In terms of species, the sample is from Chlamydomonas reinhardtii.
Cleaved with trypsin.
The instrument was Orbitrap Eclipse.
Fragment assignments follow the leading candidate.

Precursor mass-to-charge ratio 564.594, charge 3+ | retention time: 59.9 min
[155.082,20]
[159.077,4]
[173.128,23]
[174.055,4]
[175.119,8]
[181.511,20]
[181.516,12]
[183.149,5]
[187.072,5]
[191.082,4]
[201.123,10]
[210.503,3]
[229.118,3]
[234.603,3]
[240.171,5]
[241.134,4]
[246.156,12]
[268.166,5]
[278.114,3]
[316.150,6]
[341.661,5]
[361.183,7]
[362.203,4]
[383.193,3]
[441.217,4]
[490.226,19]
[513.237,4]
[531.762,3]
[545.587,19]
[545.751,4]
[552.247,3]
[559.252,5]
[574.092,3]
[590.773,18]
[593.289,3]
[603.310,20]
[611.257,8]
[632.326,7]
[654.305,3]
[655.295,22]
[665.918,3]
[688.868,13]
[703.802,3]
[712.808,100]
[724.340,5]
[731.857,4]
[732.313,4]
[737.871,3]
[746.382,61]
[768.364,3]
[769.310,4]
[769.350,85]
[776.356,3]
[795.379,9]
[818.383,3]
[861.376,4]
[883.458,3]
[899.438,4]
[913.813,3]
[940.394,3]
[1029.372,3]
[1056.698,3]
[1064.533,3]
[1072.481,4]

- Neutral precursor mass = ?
  In daltons, 1690.760, from (m/z − 1.00728) × 3.

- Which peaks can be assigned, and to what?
  y1 (175.119), y6 (861.376), y8++ (590.773), y9++ (655.295), y10++ (712.808), y11++ (769.350), y11+++ (513.237), y12+++ (545.587), b2 (155.082), b3 (268.166), b4 (383.193), y10-H2O++ (703.802), a3 (240.171), LD-CO internal (201.123), LD internal (229.118)

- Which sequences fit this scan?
  1. GPLDEYRFNMYMR (firm)